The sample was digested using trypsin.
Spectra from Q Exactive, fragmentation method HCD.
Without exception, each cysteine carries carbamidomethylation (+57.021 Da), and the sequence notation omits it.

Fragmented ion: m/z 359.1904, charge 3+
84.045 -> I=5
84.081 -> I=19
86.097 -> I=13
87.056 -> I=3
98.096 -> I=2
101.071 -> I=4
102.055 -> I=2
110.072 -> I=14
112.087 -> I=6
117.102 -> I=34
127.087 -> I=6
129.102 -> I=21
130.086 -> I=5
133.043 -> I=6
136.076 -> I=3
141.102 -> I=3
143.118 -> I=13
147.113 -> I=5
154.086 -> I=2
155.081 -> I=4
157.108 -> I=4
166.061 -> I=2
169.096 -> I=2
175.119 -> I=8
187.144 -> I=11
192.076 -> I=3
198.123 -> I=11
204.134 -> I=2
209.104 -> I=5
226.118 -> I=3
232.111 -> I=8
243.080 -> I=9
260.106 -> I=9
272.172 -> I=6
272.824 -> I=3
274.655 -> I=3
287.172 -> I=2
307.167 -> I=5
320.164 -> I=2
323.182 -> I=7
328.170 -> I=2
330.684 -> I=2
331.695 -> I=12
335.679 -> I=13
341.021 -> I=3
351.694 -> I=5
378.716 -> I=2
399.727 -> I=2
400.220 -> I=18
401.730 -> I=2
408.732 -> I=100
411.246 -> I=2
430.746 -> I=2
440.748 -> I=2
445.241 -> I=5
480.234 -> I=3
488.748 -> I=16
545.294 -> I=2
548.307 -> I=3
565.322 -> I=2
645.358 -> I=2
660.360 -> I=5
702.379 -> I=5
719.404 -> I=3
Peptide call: VCPGPHRPR
Confidence in the match: very high, 99%
Other possibilities: nothing close
Intensity explained: 52%
Bond coverage: 6 of 8
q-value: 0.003
Precursor neutral mass: 1074.549 Da
Order not fixed by the main ion series: P5-R7
Ions assigned:
84.045 -> I=5 ?
84.081 -> I=19 ?
86.097 -> I=13 ?
87.056 -> I=3 ?
98.096 -> I=2 ?
101.071 -> I=4 ?
102.055 -> I=2 ?
110.072 -> I=14 imm(H)
112.087 -> I=6 imm(R-NH3)
117.102 -> I=34 ?
127.087 -> I=6 PG-CO internal
129.102 -> I=21 ?
130.086 -> I=5 ?
133.043 -> I=6 imm(C(cam))
136.076 -> I=3 ?
141.102 -> I=3 ?
143.118 -> I=13 ?
147.113 -> I=5 ?
154.086 -> I=2 ?
155.081 -> I=4 PG internal
157.108 -> I=4 y1-H2O
166.061 -> I=2 ?
169.096 -> I=2 ?
175.119 -> I=8 y1
187.144 -> I=11 ?
192.076 -> I=3 ?
198.123 -> I=11 ?
204.134 -> I=2 ?
209.104 -> I=5 ?
226.118 -> I=3 ?
232.111 -> I=8 a2
243.080 -> I=9 ?
260.106 -> I=9 b2
272.172 -> I=6 y2
272.824 -> I=3 y7+++
274.655 -> I=3 y4-NH3++
287.172 -> I=2 ?
307.167 -> I=5 ?
320.164 -> I=2 ?
323.182 -> I=7 y5-NH3++
328.170 -> I=2 ?
330.684 -> I=2 ?
331.695 -> I=12 y5++
335.679 -> I=13 ?
341.021 -> I=3 ?
351.694 -> I=5 y6-NH3++
378.716 -> I=2 ?
399.727 -> I=2 ?
400.220 -> I=18 y7-NH3++
401.730 -> I=2 ?
408.732 -> I=100 y7++
411.246 -> I=2 y3-NH3
430.746 -> I=2 ?
440.748 -> I=2 ?
445.241 -> I=5 ?
480.234 -> I=3 y8-NH3++
488.748 -> I=16 y8++
545.294 -> I=2 PGPHR internal
548.307 -> I=3 y4-NH3
565.322 -> I=2 ?
645.358 -> I=2 y5-NH3
660.360 -> I=5 ?
702.379 -> I=5 y6-NH3
719.404 -> I=3 y6